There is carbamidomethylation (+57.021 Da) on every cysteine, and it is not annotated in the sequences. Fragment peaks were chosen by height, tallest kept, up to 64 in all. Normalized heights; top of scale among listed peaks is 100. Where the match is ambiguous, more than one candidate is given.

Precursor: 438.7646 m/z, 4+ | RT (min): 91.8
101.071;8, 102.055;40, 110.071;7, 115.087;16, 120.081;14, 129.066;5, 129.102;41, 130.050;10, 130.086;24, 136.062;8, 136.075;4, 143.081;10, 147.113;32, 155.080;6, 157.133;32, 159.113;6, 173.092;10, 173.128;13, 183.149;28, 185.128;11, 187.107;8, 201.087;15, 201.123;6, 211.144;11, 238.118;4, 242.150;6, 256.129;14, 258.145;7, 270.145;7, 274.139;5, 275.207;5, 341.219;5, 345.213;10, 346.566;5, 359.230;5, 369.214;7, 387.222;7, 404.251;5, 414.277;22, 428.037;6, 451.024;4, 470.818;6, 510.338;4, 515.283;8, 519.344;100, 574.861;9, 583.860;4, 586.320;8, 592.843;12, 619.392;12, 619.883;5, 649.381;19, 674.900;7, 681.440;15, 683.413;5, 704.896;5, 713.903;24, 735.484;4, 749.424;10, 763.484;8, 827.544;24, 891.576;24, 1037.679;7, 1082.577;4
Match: VSSLQAEPLPRLSVKK
Certainty: 99%
Monoisotopic mass: 1751.0305 Da
Mass error: -0.7 ppm
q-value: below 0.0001
From protein: Rab3 GTPase-activating protein non-catalytic subunit (RAB3GAP2, Q9H2M9)
Neutral mass: 1751.029 Da
Order not fixed by the main ion series: V1-S2, P10-V14
Assigned peaks: 147.113 (y1); 275.207 (y2); 827.544 (y7); 414.277 (y7(2+)); 470.818 (y8(2+)); 1037.679 (y9); 519.344 (y9(2+)); 346.566 (y9(3+)); 583.860 (y10(2+)); 683.413 (y12(2+)); 187.107 (b2); 274.139 (b3); 387.222 (b4); 515.283 (b5); 586.320 (b6); 129.102 (y1-18); 130.086 (y1-17); 510.338 (y9-18(2+)); 574.861 (y10-18(2+)); 674.900 (y12-17(2+)); 256.129 (b3-18); 369.214 (b4-18); 159.113 (a2); 359.230 (a4); 173.092 (int(AE-28)); 173.128 (int(SL-28)); 183.149 (int(PL-28)); 201.087 (int(AE)); 201.123 (int(SL)); 211.144 (int(PL)); 242.150 (int(LQ)); 681.440 (int(PRLSVK)); 101.071 (Q immonium); 102.055 (E immonium)

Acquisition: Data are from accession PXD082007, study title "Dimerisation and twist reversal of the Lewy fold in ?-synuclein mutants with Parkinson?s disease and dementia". Source organism: Homo sapiens. The protease used was trypsin. Fragmentation: HCD.